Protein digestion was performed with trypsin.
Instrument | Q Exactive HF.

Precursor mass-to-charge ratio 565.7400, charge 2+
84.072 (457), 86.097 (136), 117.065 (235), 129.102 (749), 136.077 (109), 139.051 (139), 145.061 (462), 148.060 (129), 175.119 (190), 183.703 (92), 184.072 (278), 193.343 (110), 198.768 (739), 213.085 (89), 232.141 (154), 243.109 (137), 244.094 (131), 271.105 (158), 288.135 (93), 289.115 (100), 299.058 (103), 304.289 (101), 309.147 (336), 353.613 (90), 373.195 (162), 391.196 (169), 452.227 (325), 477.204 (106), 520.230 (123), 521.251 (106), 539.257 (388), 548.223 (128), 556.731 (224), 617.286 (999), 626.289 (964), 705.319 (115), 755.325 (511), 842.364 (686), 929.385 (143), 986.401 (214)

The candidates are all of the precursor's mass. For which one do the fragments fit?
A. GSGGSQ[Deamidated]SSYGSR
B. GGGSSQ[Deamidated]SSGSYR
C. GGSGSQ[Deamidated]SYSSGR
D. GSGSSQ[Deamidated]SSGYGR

Answer: D, GSGSSQ[Deamidated]SSGYGR.

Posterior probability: 99%
What each peak is:
* 175.119 = y1
* 232.141 = y2
* 452.227 = y4
* 539.257 = y5
* 626.289 = y6
* 755.325 = y7
* 842.364 = y8
* 929.385 = y9
* 986.401 = y10
* 145.061 = b2
* 289.115 = b4
* 521.251 = y5-H2O
* 184.072 = b3-H2O
* 271.105 = b4-H2O
* 117.065 = a2
* 556.731 = prec-H2O++
* 136.077 = imm. Y